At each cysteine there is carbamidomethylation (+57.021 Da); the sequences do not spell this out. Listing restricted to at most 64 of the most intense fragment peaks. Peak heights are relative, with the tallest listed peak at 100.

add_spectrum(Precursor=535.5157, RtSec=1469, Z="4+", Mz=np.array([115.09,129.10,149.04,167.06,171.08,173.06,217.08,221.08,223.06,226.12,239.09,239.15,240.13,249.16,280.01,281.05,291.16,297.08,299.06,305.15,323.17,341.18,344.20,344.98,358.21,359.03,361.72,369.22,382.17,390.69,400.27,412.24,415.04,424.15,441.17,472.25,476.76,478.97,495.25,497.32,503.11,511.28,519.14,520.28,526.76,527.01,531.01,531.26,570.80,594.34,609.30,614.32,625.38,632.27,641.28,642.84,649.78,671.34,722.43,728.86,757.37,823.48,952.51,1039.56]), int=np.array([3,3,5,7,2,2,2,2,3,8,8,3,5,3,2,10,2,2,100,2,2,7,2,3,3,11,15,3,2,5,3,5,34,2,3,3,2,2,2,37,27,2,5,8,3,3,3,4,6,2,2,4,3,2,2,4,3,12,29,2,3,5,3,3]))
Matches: {"QKTPGNGDGGSTSETPQPPRK": "99%"}
Modifications: none
Matched intensity: 44%
Bonds covered: 14 of 20
Species: Homo sapiens
Stretches of unproven order: Q1-T3, P4-N6, P19-K21
Peak assignments: {"y3": 400.27, "y4": 497.32, "y4++": 249.16, "y5": 625.38, "y6": 722.43, "y6++": 361.72, "y7": 823.48, "y7++": 412.24, "y8++": 476.76, "y9": 1039.56, "y9++": 520.28, "y10++": 570.80, "y11++": 614.32, "y12++": 642.84, "y13++": 671.34, "y14++": 728.86, "y15++": 757.37, "b3": 358.21, "y1-H2O": 129.10, "y9-H2O++": 511.28, "b2-H2O": 239.15, "b2-NH3": 240.13, "b3-NH3": 341.18, "b5-NH3": 495.25, "b6-NH3": 609.30, "b6-NH3++": 305.15, "b8-H2O++": 390.69, "b14-H2O++": 649.78, "p-H2O++++": 531.01, "p-NH3++++": 531.26, "GD internal": 173.06, "SE internal": 217.08, "PQ internal": 226.12, "PQP internal": 323.17, "PGNGD internal": 441.17}

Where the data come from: The sample was prepared from Homo sapiens. Digestion was done with trypsin. Fragmentation was carried out by HCD.